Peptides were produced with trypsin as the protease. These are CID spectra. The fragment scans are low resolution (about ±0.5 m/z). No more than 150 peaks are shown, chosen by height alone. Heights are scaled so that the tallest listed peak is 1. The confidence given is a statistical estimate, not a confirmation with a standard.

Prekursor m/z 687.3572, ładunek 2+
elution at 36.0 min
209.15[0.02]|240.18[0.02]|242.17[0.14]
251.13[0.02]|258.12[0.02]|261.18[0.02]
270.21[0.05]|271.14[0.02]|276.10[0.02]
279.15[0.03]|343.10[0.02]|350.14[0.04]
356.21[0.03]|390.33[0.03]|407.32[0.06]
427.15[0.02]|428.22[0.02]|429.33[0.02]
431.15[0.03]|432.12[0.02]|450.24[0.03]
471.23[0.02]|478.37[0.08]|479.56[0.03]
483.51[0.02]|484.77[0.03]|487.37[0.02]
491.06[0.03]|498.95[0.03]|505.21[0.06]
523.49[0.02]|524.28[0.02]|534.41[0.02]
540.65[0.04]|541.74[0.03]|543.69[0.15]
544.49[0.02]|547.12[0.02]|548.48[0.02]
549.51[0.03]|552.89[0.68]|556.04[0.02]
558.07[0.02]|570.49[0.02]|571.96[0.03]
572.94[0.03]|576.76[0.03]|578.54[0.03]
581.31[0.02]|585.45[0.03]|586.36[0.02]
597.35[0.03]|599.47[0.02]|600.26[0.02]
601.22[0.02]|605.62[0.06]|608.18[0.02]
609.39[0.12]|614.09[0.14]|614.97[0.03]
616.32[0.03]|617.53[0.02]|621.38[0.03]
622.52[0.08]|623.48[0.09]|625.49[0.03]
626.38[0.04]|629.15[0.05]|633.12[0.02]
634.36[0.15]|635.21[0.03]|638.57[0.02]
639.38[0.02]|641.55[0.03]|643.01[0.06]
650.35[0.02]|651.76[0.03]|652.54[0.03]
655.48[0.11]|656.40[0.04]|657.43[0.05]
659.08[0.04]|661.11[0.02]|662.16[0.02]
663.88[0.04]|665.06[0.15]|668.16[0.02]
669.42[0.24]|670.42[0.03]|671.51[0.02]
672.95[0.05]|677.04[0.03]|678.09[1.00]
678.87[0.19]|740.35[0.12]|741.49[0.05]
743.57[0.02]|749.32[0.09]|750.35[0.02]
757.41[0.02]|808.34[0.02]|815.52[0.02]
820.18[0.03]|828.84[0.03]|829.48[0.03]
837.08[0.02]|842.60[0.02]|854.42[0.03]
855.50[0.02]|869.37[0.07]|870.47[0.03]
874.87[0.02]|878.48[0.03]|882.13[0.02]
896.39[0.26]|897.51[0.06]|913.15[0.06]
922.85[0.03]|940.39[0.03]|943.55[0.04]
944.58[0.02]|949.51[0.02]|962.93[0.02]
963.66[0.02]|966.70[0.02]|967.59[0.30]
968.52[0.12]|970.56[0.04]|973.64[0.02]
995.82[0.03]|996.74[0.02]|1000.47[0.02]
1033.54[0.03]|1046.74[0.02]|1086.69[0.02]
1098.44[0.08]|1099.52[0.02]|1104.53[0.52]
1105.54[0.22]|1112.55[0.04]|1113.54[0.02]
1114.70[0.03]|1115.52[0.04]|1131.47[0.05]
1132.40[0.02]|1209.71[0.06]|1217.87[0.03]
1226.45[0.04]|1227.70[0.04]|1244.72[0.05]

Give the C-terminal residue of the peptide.
Lysine [K].

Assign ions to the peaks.
y_2 276.10
y_4 505.21
y_5 634.36
y_6 749.32
y_7 896.39
y_8 967.59
y_9 1104.53
y_9 2+ 552.89
y_10 2+ 609.39
b_2 270.21
b_3 407.32
b_4 478.37
b_6 740.35
b_7 869.37
b_9 1098.44
y_2-H2O 258.12
y_5-H2O 616.32
a_2 242.17
a_4 450.24
prec-H2O 2+ 678.09
b_4 13C 479.56
y_5 13C 635.21
b_6 13C 741.49
y_6 13C 750.35
b_7 13C 870.47
y_7 13C 897.51
y_8 13C 968.52
b_9 13C 1099.52
y_9 13C 1105.54

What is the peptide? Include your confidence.
(cam)-VIHAFDETKEK, 85% / something unlisted, 15%